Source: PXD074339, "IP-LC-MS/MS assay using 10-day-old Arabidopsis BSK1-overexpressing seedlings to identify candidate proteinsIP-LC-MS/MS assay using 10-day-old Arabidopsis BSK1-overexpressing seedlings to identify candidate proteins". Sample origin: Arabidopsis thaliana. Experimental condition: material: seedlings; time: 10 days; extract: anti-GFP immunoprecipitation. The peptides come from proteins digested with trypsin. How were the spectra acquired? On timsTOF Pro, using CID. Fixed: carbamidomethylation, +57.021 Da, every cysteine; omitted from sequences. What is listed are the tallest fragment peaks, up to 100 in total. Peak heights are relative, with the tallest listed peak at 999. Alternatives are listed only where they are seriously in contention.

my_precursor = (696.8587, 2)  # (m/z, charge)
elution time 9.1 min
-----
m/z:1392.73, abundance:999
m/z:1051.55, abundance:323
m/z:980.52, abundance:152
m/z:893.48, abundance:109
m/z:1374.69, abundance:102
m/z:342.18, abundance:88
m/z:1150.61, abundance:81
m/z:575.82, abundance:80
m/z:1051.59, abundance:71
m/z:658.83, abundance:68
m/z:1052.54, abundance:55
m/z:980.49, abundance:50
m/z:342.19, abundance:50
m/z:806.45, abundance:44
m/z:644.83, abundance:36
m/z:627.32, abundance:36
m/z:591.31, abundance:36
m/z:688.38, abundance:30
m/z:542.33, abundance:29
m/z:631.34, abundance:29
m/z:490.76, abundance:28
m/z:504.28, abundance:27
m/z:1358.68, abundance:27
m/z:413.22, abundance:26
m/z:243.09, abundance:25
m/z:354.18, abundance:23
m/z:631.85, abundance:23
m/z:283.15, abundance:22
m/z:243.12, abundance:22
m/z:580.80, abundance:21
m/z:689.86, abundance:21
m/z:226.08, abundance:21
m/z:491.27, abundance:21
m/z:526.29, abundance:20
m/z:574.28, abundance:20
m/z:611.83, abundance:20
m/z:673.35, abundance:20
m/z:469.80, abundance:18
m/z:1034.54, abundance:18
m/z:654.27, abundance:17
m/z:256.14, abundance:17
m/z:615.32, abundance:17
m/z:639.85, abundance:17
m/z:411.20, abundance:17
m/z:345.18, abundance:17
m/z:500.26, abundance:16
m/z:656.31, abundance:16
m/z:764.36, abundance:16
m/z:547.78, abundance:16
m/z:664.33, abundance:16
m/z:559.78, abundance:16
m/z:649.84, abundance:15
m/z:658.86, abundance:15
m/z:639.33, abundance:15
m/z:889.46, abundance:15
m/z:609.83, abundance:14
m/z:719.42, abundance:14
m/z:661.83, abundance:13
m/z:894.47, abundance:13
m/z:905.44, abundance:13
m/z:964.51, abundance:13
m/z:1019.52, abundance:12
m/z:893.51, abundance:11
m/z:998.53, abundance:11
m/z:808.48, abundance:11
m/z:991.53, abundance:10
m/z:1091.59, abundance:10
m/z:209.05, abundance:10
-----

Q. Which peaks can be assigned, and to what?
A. 504.28 y4; 591.31 y5 +S; 719.42 y6 +K; 806.45 y7 +S; 893.48 y8 +S; 980.52 y9 +S; 490.76 y9^2+; 1051.55 y10 +A; 526.29 y10^2+; 1150.61 y11 +V; 575.82 y11^2+; 639.85 y12^2+ +Q; 243.12 b2 +NQ; 342.18 b3 +V; 413.22 b4 +A; 500.26 b5 +S; 1034.54 y10-NH3; 631.34 y12-NH3^2+; 226.08 b2-NH3; 656.31 b7-H2O; 1392.73 prec; 345.18 int(KSE)

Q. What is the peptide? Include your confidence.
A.
1) NQVASSSKSESLR, probability 99%